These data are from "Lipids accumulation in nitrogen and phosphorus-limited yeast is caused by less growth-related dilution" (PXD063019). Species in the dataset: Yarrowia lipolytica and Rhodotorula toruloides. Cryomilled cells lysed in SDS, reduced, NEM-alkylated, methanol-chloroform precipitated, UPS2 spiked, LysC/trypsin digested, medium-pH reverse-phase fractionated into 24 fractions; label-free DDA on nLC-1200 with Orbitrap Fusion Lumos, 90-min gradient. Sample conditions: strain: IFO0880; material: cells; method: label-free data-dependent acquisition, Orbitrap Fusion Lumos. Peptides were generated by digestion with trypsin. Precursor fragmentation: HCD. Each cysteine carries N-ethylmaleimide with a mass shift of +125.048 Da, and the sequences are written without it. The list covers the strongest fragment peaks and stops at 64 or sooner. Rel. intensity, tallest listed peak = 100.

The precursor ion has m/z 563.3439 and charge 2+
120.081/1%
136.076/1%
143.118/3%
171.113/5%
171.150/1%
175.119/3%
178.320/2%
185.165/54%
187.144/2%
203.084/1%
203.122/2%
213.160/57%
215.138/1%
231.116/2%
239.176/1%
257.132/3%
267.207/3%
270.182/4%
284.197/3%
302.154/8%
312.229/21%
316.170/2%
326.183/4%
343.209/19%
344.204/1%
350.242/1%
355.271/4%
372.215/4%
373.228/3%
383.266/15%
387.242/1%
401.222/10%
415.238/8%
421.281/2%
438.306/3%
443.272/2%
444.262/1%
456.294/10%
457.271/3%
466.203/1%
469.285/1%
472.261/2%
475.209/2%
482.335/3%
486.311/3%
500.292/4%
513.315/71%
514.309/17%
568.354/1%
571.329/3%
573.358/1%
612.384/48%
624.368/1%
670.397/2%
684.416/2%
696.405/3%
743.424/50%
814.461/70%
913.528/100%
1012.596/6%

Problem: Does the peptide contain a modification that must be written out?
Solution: The answer is no.

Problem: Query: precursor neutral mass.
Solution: M = (m/z − 1.00728) × 2 = 1124.673 Da.

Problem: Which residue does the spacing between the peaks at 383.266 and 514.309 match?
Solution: With a residue mass of 131.040, methionine (M) matches the gap of 131.043.

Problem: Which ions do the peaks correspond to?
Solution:
913.528 y9
513.315 y5
814.461 y8
213.160 b2
185.165 a2
743.424 y7
612.384 y6
312.229 b3
343.209 y3
514.309 b5
383.266 b4
456.294 y4
401.222 internal VVAM
302.154 internal VAM
1012.596 y10
171.113 internal VA
270.182 internal VVA
326.183 y3-17
372.215 y7(2+)
355.271 a4
175.119 y1
143.118 internal VA-28
486.311 a5
457.271 y9(2+)
670.397 b7
203.122 internal MV-28
231.116 internal MV
203.084 internal AM

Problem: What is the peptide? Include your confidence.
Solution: IVVAMVGLPAR (prob. 0.99)